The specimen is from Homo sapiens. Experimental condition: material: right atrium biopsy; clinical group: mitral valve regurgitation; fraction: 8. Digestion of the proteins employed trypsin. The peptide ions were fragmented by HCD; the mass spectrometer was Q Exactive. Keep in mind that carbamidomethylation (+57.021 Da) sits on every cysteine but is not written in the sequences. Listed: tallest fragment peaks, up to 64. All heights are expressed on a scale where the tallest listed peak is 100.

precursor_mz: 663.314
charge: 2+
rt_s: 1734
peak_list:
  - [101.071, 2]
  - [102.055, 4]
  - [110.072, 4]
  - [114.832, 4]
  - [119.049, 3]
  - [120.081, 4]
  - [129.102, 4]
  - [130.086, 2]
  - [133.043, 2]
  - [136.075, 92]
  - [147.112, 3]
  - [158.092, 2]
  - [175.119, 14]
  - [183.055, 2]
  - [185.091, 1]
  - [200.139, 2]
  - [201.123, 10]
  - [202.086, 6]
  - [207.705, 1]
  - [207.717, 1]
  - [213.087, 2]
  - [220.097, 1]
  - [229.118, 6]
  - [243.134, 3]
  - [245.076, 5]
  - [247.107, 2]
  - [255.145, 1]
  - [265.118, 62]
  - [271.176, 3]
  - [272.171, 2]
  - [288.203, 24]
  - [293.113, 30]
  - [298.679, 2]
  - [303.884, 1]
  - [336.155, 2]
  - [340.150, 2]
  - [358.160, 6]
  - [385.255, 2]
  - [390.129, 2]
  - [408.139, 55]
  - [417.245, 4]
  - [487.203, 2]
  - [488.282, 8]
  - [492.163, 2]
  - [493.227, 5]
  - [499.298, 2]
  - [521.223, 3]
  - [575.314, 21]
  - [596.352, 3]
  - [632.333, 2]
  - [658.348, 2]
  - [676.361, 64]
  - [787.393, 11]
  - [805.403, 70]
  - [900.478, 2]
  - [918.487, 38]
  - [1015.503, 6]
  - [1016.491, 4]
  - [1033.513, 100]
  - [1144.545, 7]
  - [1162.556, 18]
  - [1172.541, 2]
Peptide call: YEDLETSAELR, very high, 99%
Formula: C56H88N14O23 | Calculated mass: 1324.6147 Da | Bond coverage: 10 of 10 | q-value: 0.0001 | Protein match: Titin (TTN, Q8WZ42) | Protein positions: 9745-9755 | Protein's organism: Homo sapiens | Measured neutral mass: 1324.613 Da | Residues whose order the peaks leave open: none
Marked peaks:
175.119  y1
288.203  y2
417.245  y3
488.282  y4
575.314  y5
676.361  y6
805.403  y7
918.487  y8
1033.513  y9
1162.556  y10
293.113  b2
408.139  b3
521.223  b4
158.092  y1-NH3
271.176  y2-NH3
658.348  y6-H2O
787.393  y7-H2O
900.478  y8-H2O
1015.503  y9-H2O
1016.491  y9-NH3
1144.545  y10-H2O
390.129  b3-H2O
265.118  a2
493.227  a4
201.123  internal DL-CO
229.118  internal DL
243.134  internal LE
245.076  internal ED
340.150  internal EDL-H2O
358.160  internal EDL
487.203  internal EDLE
102.055  Imm-E
136.075  Imm-Y